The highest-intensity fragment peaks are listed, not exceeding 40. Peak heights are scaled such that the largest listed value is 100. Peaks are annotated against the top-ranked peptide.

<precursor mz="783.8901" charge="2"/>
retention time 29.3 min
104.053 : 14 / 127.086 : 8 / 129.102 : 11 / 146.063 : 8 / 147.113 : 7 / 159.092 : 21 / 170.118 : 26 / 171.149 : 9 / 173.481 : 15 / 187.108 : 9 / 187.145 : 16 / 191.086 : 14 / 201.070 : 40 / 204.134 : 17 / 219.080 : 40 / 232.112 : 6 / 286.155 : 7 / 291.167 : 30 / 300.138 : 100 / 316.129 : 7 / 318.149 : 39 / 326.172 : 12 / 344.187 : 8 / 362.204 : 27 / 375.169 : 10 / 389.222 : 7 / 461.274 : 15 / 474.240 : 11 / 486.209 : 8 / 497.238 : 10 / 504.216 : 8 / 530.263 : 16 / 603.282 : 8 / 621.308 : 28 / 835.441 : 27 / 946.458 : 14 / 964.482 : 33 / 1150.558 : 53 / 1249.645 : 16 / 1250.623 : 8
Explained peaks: 147.11 y1 | 204.13 y2 | 291.17 y3 | 362.20 y4 | 461.27 y5 | 621.31 y6 | 835.44 y7 | 964.48 y8 | 1150.56 y9 | 1249.65 y10 | 219.08 b2 | 318.15 b3 | 946.46 b7 | 603.28 b9++ | 129.10 y1-H2O | 187.11 y2-NH3 | 201.07 b2-H2O | 300.14 b3-H2O | 191.09 a2 | 286.16 int. VW | 316.13 int. WE | 375.17 int. K[hydroxyisobutyryl]C[Carbamidomethyl] | 474.24 int. K[hydroxyisobutyryl]C[Carbamidomethyl]V | 504.22 int. EK[hydroxyisobutyryl]C[Carbamidomethyl] | 530.26 int. WEK[hydroxyisobutyryl] | 104.05 immonium M | 159.09 immonium W
Candidates, best first: {"MSVVWEK[hydroxyisobutyryl]C[Carbamidomethyl]VASGK": 0.90}
Mods: hydroxyisobutyrylation on K7 and carbamidomethylation on C8
Calculated mass: 1565.7582 Da
Explained intensity: 82%
Protein match: Dihydropyrimidinase-related protein 4 (Dpysl4, O35098)
Neutral mass: 1565.766 Da
Order not shown by the fragments: M1-S2

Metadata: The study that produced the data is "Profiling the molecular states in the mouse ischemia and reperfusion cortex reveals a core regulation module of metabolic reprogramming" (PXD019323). The biological source of the sample is Mus musculus. Digest: trypsin. The instrument was Q Exactive Plus, and the fragmentation method was HCD.